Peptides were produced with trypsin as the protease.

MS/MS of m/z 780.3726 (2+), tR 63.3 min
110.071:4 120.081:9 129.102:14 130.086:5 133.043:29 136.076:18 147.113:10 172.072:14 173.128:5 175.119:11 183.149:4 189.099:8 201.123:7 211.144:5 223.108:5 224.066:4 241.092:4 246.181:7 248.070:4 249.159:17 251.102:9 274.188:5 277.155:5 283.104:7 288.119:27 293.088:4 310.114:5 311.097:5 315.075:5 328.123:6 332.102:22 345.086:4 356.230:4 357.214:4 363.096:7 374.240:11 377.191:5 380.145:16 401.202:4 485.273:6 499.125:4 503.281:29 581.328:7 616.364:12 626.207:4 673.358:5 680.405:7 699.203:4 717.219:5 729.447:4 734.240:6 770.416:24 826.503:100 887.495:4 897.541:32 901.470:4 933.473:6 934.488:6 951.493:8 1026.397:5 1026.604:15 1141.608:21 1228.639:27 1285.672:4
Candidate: GNC(+57.02)SDEAPLIEQVK
Confidence in the match: 99%
Also possible: none close
PTMs: carbamidomethylation on C3; Formula: C64H106N18O25S; Error: +0.6 ppm; Explained intensity: 58%; Bond coverage: 11 of 13; Precursor neutral mass: 1558.731 Da
Ions assigned: 129.102 -> y1-H2O, 130.086 -> y1-NH3, 133.043 -> immonium C(cam), 147.113 -> y1, 172.072 -> b2, 183.149 -> int PL-CO, 211.144 -> int PL, 246.181 -> y2, 248.070 -> int C(+57.02)S, 315.075 -> b3-NH3, 332.102 -> b3, 345.086 -> int C(+57.02)SD-H2O, 356.230 -> y3-H2O, 357.214 -> y3-NH3, 363.096 -> int C(+57.02)SD, 374.240 -> y3, 485.273 -> y4-H2O, 503.281 -> y4, 581.328 -> int PLIEQ, 616.364 -> y5, 717.219 -> b7-NH3, 729.447 -> y6, 734.240 -> b7, 826.503 -> y7, 897.541 -> y8, 1141.608 -> y10, 1228.639 -> y11